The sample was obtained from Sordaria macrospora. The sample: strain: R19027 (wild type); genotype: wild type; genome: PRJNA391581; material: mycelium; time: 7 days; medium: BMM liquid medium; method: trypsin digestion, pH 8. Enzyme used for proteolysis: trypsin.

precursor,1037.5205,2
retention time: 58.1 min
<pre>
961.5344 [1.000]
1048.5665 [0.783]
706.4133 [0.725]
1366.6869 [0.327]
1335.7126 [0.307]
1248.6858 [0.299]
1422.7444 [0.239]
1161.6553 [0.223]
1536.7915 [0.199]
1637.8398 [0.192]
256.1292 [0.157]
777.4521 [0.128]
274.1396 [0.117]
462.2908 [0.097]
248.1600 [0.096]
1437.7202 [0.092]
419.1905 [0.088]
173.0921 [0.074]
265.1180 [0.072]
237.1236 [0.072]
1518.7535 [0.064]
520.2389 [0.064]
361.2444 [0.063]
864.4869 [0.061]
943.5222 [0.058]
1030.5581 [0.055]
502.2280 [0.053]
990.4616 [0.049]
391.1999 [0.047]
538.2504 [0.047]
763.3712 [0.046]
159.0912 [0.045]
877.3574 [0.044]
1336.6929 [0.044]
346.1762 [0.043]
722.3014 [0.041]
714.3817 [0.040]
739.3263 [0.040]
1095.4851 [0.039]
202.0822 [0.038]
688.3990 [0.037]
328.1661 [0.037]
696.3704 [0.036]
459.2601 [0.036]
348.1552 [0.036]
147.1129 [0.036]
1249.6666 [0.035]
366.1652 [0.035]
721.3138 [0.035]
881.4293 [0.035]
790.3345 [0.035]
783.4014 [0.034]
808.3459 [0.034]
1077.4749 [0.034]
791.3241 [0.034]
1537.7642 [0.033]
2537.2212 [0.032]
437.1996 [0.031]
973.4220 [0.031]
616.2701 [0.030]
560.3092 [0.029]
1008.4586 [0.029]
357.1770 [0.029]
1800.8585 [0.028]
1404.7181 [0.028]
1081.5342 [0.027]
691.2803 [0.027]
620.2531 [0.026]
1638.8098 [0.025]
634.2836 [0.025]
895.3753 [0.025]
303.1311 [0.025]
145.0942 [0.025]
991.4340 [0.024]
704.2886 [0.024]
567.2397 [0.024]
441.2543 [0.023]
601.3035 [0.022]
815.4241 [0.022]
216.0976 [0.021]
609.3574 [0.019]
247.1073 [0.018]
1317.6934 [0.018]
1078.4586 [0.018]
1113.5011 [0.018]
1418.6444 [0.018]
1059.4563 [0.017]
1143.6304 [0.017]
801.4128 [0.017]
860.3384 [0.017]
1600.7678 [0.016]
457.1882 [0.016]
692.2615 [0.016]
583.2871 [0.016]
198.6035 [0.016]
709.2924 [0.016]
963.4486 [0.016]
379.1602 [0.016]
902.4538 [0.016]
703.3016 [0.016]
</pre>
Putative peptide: TATYTNSSSLSPSAPFTLTK (near certain, 99%)
Modifications: none; Theoretical neutral mass: 2073.0266 Da; Precursor error: -0.1 ppm; Bond coverage: 18 of 19; Protein match: EKC/KEOPS complex subunit GON7 (SMACR_02301, A0A8S8ZZX4); Residues: 75-94; Observed mass: 2073.026 Da; Peptide ends: one end was not made by the enzyme
Explained peaks: 147.1129 = y1, 248.1600 = y2, 361.2444 = y3, 462.2908 = y4, 609.3574 = y5, 706.4133 = y6, 777.4521 = y7, 864.4869 = y8, 961.5344 = y9, 1048.5665 = y10, 1161.6553 = y11, 1248.6858 = y12, 1335.7126 = y13, 1422.7444 = y14, 1536.7915 = y15, 1637.8398 = y16, 173.0921 = b2, 274.1396 = b3, 437.1996 = b4, 538.2504 = b5, 739.3263 = b7, 1113.5011 = b11, 688.3990 = y6-H2O, 943.5222 = y9-H2O, 1030.5581 = y10-H2O, 1143.6304 = y11-H2O, 1317.6934 = y13-H2O, 256.1292 = b3-H2O, 419.1905 = b4-H2O, 520.2389 = b5-H2O, 634.2836 = b6-H2O, 721.3138 = b7-H2O, 722.3014 = b7-NH3, 808.3459 = b8-H2O, 895.3753 = b9-H2O, 1008.4586 = b10-H2O, 1095.4851 = b11-H2O, 202.0822 = int. NS, 216.0976 = int. TN, 237.1236 = int. TY-CO, 247.1073 = int. TY-H2O, 265.1180 = int. TY, 303.1311 = int. TNS, 328.1661 = int. PFT-H2O, 346.1762 = int. PFT, 348.1552 = int. TYT-H2O, 366.1652 = int. TYT, 379.1602 = int. YTN, 459.2601 = int. PFTL, 560.3092 = int. PFTLT